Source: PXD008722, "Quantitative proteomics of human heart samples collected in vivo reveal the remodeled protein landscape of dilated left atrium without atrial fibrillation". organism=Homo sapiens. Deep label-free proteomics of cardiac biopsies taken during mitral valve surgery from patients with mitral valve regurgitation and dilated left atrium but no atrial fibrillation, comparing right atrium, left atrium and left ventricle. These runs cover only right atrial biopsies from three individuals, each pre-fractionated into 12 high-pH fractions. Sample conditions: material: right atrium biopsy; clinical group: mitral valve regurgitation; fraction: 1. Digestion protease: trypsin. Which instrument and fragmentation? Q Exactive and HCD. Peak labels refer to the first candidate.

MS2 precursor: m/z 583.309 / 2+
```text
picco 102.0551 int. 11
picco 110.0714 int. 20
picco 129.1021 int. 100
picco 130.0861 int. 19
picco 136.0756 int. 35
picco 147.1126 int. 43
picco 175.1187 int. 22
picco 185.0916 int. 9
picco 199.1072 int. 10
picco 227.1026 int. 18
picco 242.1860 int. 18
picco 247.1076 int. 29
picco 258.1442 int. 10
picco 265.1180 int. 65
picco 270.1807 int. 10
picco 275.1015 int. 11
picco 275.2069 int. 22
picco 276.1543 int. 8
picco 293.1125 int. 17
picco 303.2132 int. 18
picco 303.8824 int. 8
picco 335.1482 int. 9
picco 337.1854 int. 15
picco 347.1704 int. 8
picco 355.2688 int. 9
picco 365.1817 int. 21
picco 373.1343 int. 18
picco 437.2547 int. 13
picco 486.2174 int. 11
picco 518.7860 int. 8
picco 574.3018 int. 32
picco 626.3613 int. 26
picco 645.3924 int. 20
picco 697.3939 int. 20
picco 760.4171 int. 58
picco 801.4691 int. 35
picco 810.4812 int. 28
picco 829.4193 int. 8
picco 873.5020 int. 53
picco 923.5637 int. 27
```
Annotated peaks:
mz,ion
102.0551,a_1
129.1021,y_1-18
130.0861,y_1-17
136.0756,immonium Y
147.1126,y_1
242.1860,int(IK)
265.1180,a_2
275.1015,b_2-18
275.2069,y_2
293.1125,b_2
373.1343,int(DEQ)
437.2547,y_7^2+
486.2174,int(LDEQ)
518.7860,y_8^2+
574.3018,precursor-18^2+
645.3924,y_5
760.4171,y_6
873.5020,y_7
Matches:
  EYLDEQIKK, probability 0.99
Mods: none
Chemical formula: C52H84N12O18
Backbone bonds with an ion: 6 of 8
From protein: Kinesin-like protein KIF13A (KIF13A, Q9H1H9)
Residues: 1107-1115
Neutral mass: 1164.603 Da